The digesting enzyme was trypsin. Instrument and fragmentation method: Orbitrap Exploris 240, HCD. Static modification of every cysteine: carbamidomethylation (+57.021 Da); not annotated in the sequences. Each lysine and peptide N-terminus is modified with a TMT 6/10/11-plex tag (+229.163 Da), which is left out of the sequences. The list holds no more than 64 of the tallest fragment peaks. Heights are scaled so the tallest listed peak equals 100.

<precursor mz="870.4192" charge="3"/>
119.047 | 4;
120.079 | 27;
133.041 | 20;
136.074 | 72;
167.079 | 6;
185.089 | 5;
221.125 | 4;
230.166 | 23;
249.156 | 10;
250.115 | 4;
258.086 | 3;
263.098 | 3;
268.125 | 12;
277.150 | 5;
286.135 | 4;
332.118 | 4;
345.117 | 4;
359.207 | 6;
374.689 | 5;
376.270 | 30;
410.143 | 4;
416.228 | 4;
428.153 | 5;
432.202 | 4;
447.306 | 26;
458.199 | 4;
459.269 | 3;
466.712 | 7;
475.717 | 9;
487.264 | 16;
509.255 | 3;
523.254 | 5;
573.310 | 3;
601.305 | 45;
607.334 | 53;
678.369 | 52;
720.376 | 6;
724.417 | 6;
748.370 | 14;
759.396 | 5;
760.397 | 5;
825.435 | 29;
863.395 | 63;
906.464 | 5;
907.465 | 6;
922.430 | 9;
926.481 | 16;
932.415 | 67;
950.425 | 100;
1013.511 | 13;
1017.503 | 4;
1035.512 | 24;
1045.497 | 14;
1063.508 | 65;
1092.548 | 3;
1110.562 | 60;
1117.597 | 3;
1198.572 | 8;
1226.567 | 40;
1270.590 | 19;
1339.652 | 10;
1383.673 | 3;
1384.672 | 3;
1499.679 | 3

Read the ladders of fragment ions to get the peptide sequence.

Precursor at m/z 870.4192 and 3+, hence neutral mass 2608.236 Da.

y ladder, read from the C-terminal end, beginning with water plus a proton (19.018):
y1 376.270: +357.252 = K(+229.16)
y2 447.306: +71.036 = A
y3 607.334: +160.028 = C(+57.02)
y4 678.369: +71.035 = A
y5 825.435: +147.066 = F
y6 926.481: +101.046 = T
y7 1013.511: +87.030 = S
y8 1110.562: +97.051 = P
y9 1270.590: +160.028 = C(+57.02)
y10 1383.673: +113.083 = L/I
Going from the last y ion to the whole peptide (MH+): 1225.57 = a stretch that the mass alone does not identify

b series, read from the N-terminus, starting from a proton (1.007):
b1 359.207: +358.200 = E with the terminal +229.16
b2 416.228: +57.021 = G
b3 487.264: +71.036 = A
b4 601.305: +114.041 = N
b5 748.370: +147.065 = F
b6 863.395: +115.025 = D
b7 950.425: +87.030 = S
b8 1063.508: +113.083 = L/I
b9 1226.567: +163.059 = Y
b10 1339.652: +113.085 = L/I
b11 1499.679: +160.027 = C(+57.02)

This spectrum was matched to EGANFDSIYICPSTFACAK, which has a computed mass of 2608.271 Da. These steps cannot tell L from I.

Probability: 0.99
Assigned peaks: b7 950.425, Imm-Y 136.074, b7-H2O 932.415, b8 1063.508, b6 863.395, y8 1110.562, y3 607.334, y4 678.369, b4 601.305, b9 1226.567, y1 376.270, y5 825.435, Imm-F 120.079, y2 447.306, a8 1035.512, cleaved tag 230.166, Imm-C(cam) 133.041, y9 1270.590, y6 926.481, b3 487.264, b5 748.370, b8-H2O 1045.497, y7 1013.511, int(PST-H2O) 268.125, int(IY-CO) 249.156, b10 1339.652, y14-H2O^2 922.430, a9 1198.572, int(PS-H2O) 167.079, b1 359.207, a5 720.376, int(IY) 277.150, int(PS) 185.089, int(PST) 286.135, b2 416.228, int(CPS) 345.117, int(ICPS) 458.199, int(CP) 258.086, y8-H2O 1092.548, int(FD) 263.098, y10 13C 1384.672, a4 573.310, a3 459.269, b11 1499.679, y10 1383.673